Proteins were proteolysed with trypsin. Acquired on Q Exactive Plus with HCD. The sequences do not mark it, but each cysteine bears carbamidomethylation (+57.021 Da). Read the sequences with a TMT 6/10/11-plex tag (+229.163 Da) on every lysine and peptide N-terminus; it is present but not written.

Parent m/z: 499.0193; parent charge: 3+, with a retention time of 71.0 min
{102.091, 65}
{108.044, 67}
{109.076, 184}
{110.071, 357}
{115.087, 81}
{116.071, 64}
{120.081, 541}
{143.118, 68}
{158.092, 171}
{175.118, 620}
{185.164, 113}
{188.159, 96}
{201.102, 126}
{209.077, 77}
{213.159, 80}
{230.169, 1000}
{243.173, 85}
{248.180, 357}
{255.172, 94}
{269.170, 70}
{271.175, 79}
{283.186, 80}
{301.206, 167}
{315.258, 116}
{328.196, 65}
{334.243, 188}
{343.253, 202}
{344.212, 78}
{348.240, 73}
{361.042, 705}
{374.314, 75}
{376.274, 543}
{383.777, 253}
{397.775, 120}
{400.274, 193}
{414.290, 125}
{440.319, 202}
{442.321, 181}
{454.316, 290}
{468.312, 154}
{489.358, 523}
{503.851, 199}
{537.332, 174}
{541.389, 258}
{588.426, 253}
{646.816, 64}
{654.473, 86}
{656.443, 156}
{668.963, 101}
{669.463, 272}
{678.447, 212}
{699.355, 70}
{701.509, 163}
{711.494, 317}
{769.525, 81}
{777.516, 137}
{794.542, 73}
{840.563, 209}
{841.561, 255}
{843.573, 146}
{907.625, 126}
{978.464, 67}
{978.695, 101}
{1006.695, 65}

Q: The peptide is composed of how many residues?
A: A total of 9 residues.

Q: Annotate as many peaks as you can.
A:
- 376.27: y1
- 489.36: y2
- 588.43: y3
- 701.51: y4
- 243.17: b2²⁺
- 348.24: b4²⁺
- 794.54: b5
- 397.78: b5²⁺
- 907.63: b6
- 454.32: b6²⁺
- 1006.70: b7
- 503.85: b7²⁺
- 468.31: b2-NH3
- 283.19: b3-NH3²⁺
- 678.45: b4-NH3
- 777.52: b5-NH3
- 978.70: a7
- 230.17: tag ion

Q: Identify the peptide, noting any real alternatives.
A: VRPLVLVIK
Confidence: secure, 99%
Not ruled out: -

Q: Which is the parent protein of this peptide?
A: Poly(A) RNA polymerase GLD2 (Tent2, Q91YI6), residues 304 to 312.

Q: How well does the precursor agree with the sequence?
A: theoretical_mz=499.0215; error=-4.4 ppm.

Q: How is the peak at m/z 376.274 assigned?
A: The ion observed at m/z 376.274 is y1. It represents the last residue (K), charge 1+.

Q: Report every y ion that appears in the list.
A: y1, y2, y3 and y4.